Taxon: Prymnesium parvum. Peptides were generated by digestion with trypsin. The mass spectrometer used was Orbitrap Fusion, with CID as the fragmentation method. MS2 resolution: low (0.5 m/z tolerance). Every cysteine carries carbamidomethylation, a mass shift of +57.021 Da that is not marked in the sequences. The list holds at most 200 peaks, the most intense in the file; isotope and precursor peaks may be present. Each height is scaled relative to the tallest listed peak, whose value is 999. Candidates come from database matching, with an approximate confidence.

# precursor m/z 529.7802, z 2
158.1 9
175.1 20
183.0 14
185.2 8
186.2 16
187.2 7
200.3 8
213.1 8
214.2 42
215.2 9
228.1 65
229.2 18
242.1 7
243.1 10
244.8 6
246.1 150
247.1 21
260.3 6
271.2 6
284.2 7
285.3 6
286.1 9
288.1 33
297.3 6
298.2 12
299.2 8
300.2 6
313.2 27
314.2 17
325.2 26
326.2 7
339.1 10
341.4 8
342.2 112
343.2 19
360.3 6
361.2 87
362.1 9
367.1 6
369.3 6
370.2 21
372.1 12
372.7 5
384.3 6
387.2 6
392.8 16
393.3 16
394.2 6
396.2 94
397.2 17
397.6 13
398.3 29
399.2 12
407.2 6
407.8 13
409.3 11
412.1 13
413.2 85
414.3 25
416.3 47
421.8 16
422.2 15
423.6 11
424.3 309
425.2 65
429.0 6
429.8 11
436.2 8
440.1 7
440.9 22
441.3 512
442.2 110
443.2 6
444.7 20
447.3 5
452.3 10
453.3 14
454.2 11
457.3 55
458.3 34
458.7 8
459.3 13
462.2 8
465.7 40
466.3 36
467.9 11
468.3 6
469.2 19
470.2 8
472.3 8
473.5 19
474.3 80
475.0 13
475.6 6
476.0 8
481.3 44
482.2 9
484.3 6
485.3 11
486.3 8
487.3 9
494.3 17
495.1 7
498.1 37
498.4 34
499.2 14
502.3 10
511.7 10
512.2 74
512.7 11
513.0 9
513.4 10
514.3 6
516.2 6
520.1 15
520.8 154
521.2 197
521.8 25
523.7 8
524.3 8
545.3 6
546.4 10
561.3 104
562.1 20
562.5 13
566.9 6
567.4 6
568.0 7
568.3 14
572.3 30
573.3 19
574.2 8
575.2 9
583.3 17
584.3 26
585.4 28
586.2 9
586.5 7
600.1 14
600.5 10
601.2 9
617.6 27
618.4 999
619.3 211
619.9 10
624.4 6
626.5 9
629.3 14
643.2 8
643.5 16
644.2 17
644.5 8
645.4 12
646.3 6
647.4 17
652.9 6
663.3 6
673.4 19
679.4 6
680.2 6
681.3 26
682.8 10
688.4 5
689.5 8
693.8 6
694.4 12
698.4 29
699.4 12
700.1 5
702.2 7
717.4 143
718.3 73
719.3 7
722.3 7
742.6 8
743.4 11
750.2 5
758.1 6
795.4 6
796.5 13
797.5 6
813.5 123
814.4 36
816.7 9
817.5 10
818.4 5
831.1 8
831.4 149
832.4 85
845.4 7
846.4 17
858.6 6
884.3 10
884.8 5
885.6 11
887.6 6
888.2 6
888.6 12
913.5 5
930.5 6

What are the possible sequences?
AGVNVGSIDAR (prob. 99%)

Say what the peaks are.
175.1 = y1 | 246.1 = y2 | 325.2 = b4-NH3 | 342.2 = b4 | 361.2 = y3 | 362.1 = y3 M+1 | 413.2 = a5 | 416.3 = y8++ | 424.3 = b5-NH3 | 425.2 = b5-NH3 M+1 | 441.3 = b5 | 442.2 = b5 M+1 | 465.7 = y9++ | 474.3 = y4 | 481.3 = b6-NH3 | 482.2 = b6-NH3 M+1 | 498.1 = b6 | 520.8 = prec-H2O++ | 561.3 = y5 | 562.1 = y5 M+1 | 585.4 = b7 | 618.4 = y6 | 619.3 = y6 M+1 | 681.3 = b8-NH3 | 698.4 = b8 | 699.4 = b8 M+1 | 717.4 = y7 | 718.3 = y7 M+1 | 813.5 = b9 or y8-H2O | 831.4 = y8 | 832.4 = y8 M+1

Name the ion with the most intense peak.
At m/z 618.4 the ion is y6, which denotes the last 6 residues (GSIDAR), charge 1+.